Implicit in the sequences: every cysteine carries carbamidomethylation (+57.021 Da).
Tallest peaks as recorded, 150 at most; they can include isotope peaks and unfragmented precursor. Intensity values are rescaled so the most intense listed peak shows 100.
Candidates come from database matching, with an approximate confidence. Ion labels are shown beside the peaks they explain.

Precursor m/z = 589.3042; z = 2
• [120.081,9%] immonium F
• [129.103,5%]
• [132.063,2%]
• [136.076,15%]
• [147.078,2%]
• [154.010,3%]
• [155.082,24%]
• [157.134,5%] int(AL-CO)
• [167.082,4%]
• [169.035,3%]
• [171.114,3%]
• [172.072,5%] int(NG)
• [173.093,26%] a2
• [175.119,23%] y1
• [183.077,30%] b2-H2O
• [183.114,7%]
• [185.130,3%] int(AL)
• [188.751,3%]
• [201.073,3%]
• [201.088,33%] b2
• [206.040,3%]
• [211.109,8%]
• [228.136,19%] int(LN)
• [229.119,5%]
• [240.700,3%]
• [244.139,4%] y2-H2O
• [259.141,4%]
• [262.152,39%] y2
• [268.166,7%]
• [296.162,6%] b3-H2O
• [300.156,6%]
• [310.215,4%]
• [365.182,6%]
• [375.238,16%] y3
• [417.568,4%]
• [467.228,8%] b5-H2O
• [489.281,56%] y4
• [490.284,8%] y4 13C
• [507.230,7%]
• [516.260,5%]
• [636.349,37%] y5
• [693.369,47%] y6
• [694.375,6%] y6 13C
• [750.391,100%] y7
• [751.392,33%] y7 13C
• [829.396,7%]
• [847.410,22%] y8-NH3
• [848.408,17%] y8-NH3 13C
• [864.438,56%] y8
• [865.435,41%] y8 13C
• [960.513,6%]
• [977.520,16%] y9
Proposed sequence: EALNGGFNLSR 0.99
Elemental formula: C50H80N16O17
Monoisotopic mass: 1176.5887 Da
Intensity explained: 82%
Organism: Homo sapiens
Precursor neutral mass: 1176.594 Da
Stretches of unproven order: E1-A2

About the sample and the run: Sample species: Homo sapiens. Fragmentation used: HCD.